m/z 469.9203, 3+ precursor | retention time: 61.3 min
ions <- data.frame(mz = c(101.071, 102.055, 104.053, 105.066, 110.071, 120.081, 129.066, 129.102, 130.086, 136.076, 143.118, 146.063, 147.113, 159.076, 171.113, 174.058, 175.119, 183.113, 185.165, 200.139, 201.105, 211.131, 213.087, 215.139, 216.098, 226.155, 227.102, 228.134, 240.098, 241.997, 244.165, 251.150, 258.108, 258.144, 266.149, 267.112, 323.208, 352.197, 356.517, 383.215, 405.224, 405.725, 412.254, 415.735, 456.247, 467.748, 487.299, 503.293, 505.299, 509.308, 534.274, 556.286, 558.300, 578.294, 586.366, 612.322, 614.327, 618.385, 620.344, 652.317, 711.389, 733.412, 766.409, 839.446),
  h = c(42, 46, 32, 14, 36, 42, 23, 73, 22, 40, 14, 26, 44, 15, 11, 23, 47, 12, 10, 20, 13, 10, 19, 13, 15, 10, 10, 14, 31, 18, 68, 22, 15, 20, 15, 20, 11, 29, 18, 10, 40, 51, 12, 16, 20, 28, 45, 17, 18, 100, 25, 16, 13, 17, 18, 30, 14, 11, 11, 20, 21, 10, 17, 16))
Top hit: QVLPMQVTQHAR
Confidence: fairly confident, 95%
Other possibilities: none close
PTMs: none
Error: -4.4 ppm
Intensity explained: 21%
Cleavages seen: 7 of 11
Peak identities: y1 (175.119) | y3 (383.215) | y5 (612.322) | y6 (711.389) | y7 (839.446) | y9^2+ (534.274) | y9^3+ (356.517) | b2 (228.134) | b3-H2O (323.208) | a1 (101.071) | a2 (200.139) | imm M (104.053) | imm H (110.071)
Probably co-isolated: HLTPEPDIVASTK (3+, m/z 469.92): y1 (147.113) | b2 (251.150) | b3 (352.197) | y5 (505.299) | b5 (578.294) | y6 (618.385) | y7 (733.412)

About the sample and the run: Species listed for the study: Homo sapiens and Mus musculus. Proteins were subjected to digestion with trypsin. Spectra were acquired on Q Exactive.